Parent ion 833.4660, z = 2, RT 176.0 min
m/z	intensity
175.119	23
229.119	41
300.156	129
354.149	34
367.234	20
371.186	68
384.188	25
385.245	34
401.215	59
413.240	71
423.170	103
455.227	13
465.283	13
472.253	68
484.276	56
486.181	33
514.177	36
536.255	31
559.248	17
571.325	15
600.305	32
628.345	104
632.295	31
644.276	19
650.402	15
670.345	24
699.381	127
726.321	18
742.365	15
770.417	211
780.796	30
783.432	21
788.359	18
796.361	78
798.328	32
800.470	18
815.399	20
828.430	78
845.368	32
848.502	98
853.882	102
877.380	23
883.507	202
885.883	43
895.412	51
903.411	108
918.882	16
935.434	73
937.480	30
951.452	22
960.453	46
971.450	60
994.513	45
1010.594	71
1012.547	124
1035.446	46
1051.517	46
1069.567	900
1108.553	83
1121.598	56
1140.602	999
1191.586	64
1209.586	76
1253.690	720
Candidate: IDAILAGELAAGVAPER 0.99
Elemental formula: C73H124N20O24; Error: +4.6 ppm; Cleavages seen: 14 of 16; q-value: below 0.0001; Order taken from the database: I1-D2, P15-E16
Peak annotations:
175.119	23	y1
229.119	41	b2
300.156	129	b3
354.149	34	none
367.234	20	none
371.186	68	none
384.188	25	y3-NH3
385.245	34	a4
401.215	59	y3
413.240	71	b4
423.170	103	none
455.227	13	y4-NH3
465.283	13	none
472.253	68	y4
484.276	56	none
486.181	33	none
514.177	36	none
536.255	31	none
559.248	17	none
571.325	15	y5
600.305	32	none
628.345	104	y6
632.295	31	none
644.276	19	none
650.402	15	none
670.345	24	none
699.381	127	y7
726.321	18	none
742.365	15	none
770.417	211	y8
780.796	30	none
783.432	21	b8
788.359	18	none
796.361	78	none
798.328	32	none
800.470	18	none
815.399	20	none
828.430	78	none
845.368	32	none
848.502	98	none
853.882	102	none
877.380	23	none
883.507	202	y9
885.883	43	none
895.412	51	none
903.411	108	none
918.882	16	none
935.434	73	none
937.480	30	none
951.452	22	none
960.453	46	none
971.450	60	none
994.513	45	none
1010.594	71	none
1012.547	124	y10
1035.446	46	none
1051.517	46	none
1069.567	900	y11
1108.553	83	none
1121.598	56	none
1140.602	999	y12
1191.586	64	none
1209.586	76	none
1253.690	720	y13

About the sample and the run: Species listed for the study: Homo sapiens and Toxoplasma gondii RH. Experimental condition: strain: RH AP2XII-1 mAID / AP2XI-2 mAID; material: infected human foreskin fibroblast cells; genotype: AP2XII-1 and AP2XI-2 conditional double knockdown (auxin-inducible degron); treatment: indole-3-acetic acid (AP2 depletion); time: 48 h; medium: DMEM with 10% fetal bovine serum. Proteolysis: trypsin. Analysis was carried out on Q Exactive HF.